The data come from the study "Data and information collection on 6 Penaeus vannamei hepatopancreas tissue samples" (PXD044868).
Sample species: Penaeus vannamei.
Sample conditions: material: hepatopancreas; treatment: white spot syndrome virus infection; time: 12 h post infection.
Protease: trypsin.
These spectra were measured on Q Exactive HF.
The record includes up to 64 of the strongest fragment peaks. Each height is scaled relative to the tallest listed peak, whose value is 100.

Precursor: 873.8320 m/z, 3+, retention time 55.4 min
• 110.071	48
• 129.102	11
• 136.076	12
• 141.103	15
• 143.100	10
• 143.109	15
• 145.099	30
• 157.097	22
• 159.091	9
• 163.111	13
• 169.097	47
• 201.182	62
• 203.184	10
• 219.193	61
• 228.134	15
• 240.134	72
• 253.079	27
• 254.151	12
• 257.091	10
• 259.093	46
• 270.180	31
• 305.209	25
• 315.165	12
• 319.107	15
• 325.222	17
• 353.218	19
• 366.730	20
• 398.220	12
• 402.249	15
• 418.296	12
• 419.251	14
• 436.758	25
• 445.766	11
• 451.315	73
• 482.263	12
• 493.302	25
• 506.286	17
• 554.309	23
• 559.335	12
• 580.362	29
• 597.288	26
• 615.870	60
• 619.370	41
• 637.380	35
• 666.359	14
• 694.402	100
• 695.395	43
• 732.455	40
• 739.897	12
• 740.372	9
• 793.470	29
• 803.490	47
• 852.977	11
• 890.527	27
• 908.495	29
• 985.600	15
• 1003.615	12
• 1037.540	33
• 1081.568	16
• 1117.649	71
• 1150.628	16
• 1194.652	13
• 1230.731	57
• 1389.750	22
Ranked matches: {"[+304.2054]-NSILASLNLPAAIEDVGGEK[+304.2054]": "very strong, 99%"}
PTMs: an iTRAQ 8-plex tag on the N-terminus and an iTRAQ 8-plex tag on K20 | Molecular formula: C101[13C]14H195N29[15N]2O37 | Calculated mass: 2618.4741 Da | Precursor mass error: +0.0 ppm | Matched intensity: 55% | Bonds covered: 17 of 19 | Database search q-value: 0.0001 | Protein's organism: Penaeus vannamei | Observed mass: 2618.474 Da | Residues whose order the peaks leave open: P10-A12
Explained peaks: [(129.102, "internal-VG-28"), (141.103, "internal-PA-28"), (157.097, "internal-VG"), (169.097, "internal-PA"), (228.134, "internal-LN"), (240.134, "internal-PAA"), (315.165, "internal-SLN"), (353.218, "internal-LPAA"), (419.251, "b1"), (451.315, "y1"), (482.263, "internal-PAAIE"), (506.286, "b2"), (580.362, "y2"), (597.288, "internal-PAAIED"), (619.370, "b3"), (637.380, "y3"), (694.402, "y4"), (732.455, "b4"), (793.470, "y5"), (803.490, "b5"), (890.527, "b6"), (908.495, "y6"), (985.600, "b7-18"), (1003.615, "b7"), (1037.540, "y7"), (1117.649, "b8"), (1150.628, "y8"), (1230.731, "b9"), (1389.750, "y11")]